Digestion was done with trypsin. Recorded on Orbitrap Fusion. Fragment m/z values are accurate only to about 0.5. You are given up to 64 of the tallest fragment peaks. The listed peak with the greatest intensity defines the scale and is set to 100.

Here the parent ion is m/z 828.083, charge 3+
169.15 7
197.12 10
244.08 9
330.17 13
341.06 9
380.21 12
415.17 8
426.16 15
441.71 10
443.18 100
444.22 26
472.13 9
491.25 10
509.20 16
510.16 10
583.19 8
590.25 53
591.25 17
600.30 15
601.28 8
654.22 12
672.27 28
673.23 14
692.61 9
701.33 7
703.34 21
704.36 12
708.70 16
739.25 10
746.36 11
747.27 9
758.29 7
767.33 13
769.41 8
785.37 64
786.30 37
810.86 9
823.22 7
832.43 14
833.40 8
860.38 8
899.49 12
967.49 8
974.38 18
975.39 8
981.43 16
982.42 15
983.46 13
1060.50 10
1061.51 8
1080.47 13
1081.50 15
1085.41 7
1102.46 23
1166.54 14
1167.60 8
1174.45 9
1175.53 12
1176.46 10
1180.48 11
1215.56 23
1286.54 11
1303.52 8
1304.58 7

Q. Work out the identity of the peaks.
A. 380.21 [b3]; 426.16 [y4-NH3]; 441.71 [b7 2+]; 443.18 [y4]; 444.22 [y4 iso1]; 491.25 [b8 2+ or b4-H2O]; 509.20 [b4]; 590.25 [y5]; 591.25 [y5 iso1]; 654.22 [b5-H2O]; 672.27 [b5]; 673.23 [b5 iso1]; 703.34 [y6]; 704.36 [y6 iso1]; 767.33 [b6-H2O]; 785.37 [b6]; 786.30 [b6 iso1]; 832.43 [y7]; 833.40 [y7 iso1]; 981.43 [b8]; 1060.50 [y9]; 1061.51 [y9 iso1]; 1080.47 [b9]; 1174.45 [y10]; 1286.54 [y11-NH3]; 1303.52 [y11]; 1304.58 [y11 iso1]

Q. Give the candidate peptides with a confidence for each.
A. EIHEYLPVVVENNNEIFPGNR, 99%